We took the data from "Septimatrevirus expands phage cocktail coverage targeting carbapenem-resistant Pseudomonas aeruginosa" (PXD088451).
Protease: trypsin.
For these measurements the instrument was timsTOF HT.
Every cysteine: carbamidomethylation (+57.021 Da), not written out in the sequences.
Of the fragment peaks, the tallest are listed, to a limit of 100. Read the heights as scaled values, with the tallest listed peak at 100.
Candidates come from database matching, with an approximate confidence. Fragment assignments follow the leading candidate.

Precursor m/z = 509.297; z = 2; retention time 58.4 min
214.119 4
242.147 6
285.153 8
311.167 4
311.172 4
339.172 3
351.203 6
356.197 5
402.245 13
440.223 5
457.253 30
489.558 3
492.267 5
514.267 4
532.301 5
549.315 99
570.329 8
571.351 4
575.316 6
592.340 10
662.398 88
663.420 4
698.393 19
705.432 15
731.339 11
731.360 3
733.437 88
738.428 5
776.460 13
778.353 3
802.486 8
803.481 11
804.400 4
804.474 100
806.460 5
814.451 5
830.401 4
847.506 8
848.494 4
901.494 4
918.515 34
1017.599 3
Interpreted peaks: 402.245 y3 +QVR, 549.315 y4 +F, 662.398 y5 +I, 733.437 y6 +A, 804.474 y7 +A, 918.515 y8 +N, 214.119 b2 +VN, 285.153 b3 +A, 356.197 b4 +A, 901.494 y8-NH3, 339.172 b4-NH3
Plausible peptides: {"VNAAIFQVR": "99%"}
Mods: none
Explained intensity: 67%
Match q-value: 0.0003
Residues the ladder does not order: Q7-R9